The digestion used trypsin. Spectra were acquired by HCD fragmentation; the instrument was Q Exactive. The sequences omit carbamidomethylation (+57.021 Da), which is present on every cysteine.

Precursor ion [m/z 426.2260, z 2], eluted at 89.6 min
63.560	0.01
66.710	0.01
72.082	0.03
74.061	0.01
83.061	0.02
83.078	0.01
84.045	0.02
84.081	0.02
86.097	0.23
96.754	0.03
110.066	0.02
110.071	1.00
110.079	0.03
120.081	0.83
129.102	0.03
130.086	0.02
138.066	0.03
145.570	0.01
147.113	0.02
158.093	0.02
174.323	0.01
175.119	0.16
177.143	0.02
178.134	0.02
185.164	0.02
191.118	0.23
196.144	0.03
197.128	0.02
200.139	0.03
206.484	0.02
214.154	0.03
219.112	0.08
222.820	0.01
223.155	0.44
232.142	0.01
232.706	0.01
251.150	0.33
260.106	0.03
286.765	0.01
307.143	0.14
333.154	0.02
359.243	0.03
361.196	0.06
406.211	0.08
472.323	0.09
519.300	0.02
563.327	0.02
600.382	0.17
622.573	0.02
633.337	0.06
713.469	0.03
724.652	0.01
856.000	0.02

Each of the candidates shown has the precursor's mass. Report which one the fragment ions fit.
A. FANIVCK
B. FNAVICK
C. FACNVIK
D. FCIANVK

A: FANIVCK. Matching the b and y ions to the spectrum gives 7 for A, 4 for B, 3 for C and 1 for D.

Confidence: 99%
Peak assignments: 72.082 (imm. V), 84.081 (imm. K-NH3), 86.097 (imm. L/I), 120.081 (imm. F), 129.102 (y1-H2O), 130.086 (y1-NH3), 147.113 (y1), 191.118 (a2), 219.112 (b2), 307.143 (y2), 333.154 (b3), 406.211 (y3), 519.300 (y4), 633.337 (y5)